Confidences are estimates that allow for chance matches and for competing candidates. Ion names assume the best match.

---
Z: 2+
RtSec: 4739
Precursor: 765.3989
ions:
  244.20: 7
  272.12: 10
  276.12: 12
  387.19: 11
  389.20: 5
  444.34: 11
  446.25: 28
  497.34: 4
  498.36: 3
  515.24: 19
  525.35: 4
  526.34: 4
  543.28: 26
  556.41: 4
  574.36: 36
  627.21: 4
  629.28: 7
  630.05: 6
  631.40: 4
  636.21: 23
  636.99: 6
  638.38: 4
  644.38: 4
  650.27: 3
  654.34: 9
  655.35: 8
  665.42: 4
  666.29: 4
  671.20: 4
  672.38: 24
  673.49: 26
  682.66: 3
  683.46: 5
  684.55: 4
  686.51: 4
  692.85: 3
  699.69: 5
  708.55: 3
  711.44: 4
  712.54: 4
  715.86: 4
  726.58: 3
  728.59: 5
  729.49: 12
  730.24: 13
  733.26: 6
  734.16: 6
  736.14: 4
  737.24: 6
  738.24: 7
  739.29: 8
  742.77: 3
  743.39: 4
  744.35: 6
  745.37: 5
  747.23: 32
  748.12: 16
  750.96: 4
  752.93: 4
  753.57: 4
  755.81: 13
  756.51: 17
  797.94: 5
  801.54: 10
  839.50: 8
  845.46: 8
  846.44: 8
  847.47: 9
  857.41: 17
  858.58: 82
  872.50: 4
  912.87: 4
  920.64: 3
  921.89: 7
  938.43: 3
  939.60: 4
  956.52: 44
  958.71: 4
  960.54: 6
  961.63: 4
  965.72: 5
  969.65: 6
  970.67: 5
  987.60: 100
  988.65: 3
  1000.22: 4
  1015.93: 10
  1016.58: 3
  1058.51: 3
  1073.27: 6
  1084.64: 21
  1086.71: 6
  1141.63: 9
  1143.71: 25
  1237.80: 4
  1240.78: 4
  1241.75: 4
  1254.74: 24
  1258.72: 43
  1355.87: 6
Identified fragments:
276.12 y2
446.25 y4
574.36 y5
673.49 y6
801.54 y7
858.58 y8
987.60 y9
1086.71 y10
1143.71 y11
1258.72 y12
272.12 b2
387.19 b3
444.34 b4
543.28 b5
672.38 b6
729.49 b7
857.41 b8
956.52 b9
1084.64 b10
1141.63 b11
1254.74 b12
1355.87 b13
556.41 y5-H2O
969.65 y9-H2O
1240.78 y12-H2O
1241.75 y12-NH3
525.35 b5-H2O
654.34 b6-H2O
711.44 b7-H2O
839.50 b8-H2O
939.60 b9-NH3
244.20 a2
644.38 a6
756.51 p-H2O++
988.65 y9 isotope
Leading candidate: (+57.02)-TLDGVEGQVQGITR 0.80
Measured neutral mass: 1528.783 Da

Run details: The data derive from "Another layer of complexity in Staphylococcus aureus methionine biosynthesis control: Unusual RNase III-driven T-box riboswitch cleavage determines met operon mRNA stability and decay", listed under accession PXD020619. The sample material stems from Staphylococcus aureus subsp. aureus str. Newman. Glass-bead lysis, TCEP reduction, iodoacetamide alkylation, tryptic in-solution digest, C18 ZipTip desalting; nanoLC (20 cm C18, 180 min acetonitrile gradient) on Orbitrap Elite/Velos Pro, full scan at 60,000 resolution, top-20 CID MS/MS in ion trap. Digestion of the proteins employed trypsin. Fragmentation was done with CID. Expect fragment mass errors of up to 0.5 m/z.